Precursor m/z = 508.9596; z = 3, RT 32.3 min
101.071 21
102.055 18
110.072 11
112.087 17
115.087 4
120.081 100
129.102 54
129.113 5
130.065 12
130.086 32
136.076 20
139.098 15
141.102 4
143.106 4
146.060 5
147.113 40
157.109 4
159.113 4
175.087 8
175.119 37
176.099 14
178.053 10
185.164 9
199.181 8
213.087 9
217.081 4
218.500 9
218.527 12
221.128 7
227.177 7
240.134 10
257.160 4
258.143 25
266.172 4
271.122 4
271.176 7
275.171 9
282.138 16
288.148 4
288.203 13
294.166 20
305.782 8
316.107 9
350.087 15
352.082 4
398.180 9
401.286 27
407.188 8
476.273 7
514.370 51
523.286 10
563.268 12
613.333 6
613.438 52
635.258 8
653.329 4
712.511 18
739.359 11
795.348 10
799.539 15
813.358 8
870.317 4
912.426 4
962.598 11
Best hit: RHPD[Carbamidomethyl]YSVVLLLR
ID confidence: 55%
Also possible: RH[Carbamidomethyl]PDYSVVLLLR - 10%; [Carbamidomethyl]-RHPDYSVVLLLR - 5%; something unlisted - 30%
Same sequence; the site is what is uncertain.
Explained peaks (top candidate): y1 at 175.119 | y2 at 288.203 | y3 at 401.286 | y4 at 514.370 | y5 at 613.438 | y6 at 712.511 | y7 at 799.539 | y8 at 962.598 | b2 at 294.166 | b4 at 563.268 | b4(2+) at 282.138 | b6 at 813.358 | b6(2+) at 407.188 | b7 at 912.426 | y1-18 at 157.109 | y2-17 at 271.176 | b6-18 at 795.348 | b6-18(2+) at 398.180 | a1 at 129.113 | a2 at 266.172 | immonium H at 110.072 | immonium R-17 at 112.087 | immonium Y at 136.076

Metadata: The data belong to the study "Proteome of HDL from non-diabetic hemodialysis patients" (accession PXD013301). This one is from Homo sapiens. The study characterises the protein composition of HDL particles isolated from plasma of non-diabetic hemodialysis patients and compares it with HDL from healthy potential kidney donors. Label-free quantification identifies HDL proteins that are more or less abundant in hemodialysis patients. Sample details: material: HDL from plasma; clinical group: healthy control (potential kidney donor). Protein cleavage by trypsin. Instrument = Q Exactive.